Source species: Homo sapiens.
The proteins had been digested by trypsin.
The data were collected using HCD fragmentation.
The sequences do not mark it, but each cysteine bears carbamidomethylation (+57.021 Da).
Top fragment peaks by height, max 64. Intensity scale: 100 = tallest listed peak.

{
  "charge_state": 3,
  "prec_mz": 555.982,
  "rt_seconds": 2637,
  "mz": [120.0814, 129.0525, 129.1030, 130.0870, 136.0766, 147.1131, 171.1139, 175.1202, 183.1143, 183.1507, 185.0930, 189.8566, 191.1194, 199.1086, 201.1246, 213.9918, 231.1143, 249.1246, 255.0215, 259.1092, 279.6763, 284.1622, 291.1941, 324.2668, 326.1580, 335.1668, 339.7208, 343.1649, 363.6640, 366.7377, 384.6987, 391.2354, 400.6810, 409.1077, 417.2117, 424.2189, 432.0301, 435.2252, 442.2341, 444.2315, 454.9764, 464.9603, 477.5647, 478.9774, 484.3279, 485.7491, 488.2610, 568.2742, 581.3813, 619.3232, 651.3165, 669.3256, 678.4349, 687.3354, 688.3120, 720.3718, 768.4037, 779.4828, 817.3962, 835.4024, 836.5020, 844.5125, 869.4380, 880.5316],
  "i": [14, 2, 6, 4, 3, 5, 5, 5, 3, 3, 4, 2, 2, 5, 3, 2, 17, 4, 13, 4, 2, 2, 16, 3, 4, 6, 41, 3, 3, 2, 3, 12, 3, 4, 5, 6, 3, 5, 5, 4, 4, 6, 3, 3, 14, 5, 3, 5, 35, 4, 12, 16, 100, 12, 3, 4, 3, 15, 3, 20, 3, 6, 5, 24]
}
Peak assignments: 175.1202 [y1]; 484.3279 [y4]; 581.3813 [y5]; 291.1941 [y5++]; 678.4349 [y6]; 339.7208 [y6++]; 779.4828 [y7]; 880.5316 [y8]; 199.1086 [b2]; 343.1649 [b4]; 442.2341 [b5]; 687.3354 [b8]; 424.2189 [b5-H2O]; 568.2742 [b7-H2O]; 669.3256 [b8-H2O]; 869.4380 [b10-H2O]; 171.1139 [a2]; 183.1143 [internal-TV-H2O]; 201.1246 [internal-TV]
ID: PTGSVGSTVTTPPPLVR, probability 99%
Elemental formula: C73H124N20O24 | Protein match: Transcriptional repressor p66-alpha (GATAD2A, Q86YP4) | Protein's organism: Homo sapiens | Observed mass: 1664.924 Da